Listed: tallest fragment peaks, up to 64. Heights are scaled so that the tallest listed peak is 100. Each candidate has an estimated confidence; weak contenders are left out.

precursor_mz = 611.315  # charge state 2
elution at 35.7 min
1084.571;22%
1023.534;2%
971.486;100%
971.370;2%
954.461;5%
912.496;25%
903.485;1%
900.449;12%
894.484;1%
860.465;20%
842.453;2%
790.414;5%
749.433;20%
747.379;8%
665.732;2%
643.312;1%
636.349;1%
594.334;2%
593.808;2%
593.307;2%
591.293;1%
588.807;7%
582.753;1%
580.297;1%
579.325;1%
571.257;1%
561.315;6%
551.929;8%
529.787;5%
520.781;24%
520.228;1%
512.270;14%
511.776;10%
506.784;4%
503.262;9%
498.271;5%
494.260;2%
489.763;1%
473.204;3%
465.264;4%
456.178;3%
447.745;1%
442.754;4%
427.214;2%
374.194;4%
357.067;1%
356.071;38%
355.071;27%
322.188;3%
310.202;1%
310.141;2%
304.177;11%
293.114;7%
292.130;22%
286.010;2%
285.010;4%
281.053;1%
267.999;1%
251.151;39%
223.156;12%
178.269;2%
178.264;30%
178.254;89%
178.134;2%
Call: HLAKEGLYQY
How sure: 99%
Molecular formula: C57H84N14O16
Bond coverage: 8 of 9
Order not fixed by the main ion series: K4-E5
Peaks accounted for: 223.156 (a2) | 251.151 (b2) | 292.130 (y2-H2O) | 293.114 (y2-NH3) | 304.177 (b3-H2O) | 310.141 (y2) | 322.188 (b3) | 447.745 (b8-H2O++) | 456.178 (y3-NH3) | 473.204 (y3) | 511.776 (b9-H2O++) | 512.270 (b9-NH3++) | 520.781 (b9++) | 561.315 (b5-H2O) | 579.325 (b5) | 636.349 (b6) | 643.312 (y5) | 749.433 (b7) | 894.484 (b8-H2O) | 900.449 (y7) | 912.496 (b8) | 954.461 (y8-NH3) | 971.486 (y8) | 1023.534 (b9-NH3) | 1084.571 (y9)

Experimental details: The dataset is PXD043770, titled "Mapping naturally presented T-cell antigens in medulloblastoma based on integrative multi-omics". Source organism: Homo sapiens. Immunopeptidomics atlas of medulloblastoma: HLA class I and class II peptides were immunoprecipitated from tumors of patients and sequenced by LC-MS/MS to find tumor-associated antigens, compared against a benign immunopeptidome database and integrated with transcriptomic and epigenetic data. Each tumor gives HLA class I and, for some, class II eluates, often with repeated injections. Recorded for this sample: material: brain tumor tissue; clinical group: medulloblastoma; extract: HLA class I immunoprecipitation (W6/32). No digest: the peptides were measured without adding a protease. The spectra come from Orbitrap Fusion Lumos, and fragmentation was by CID.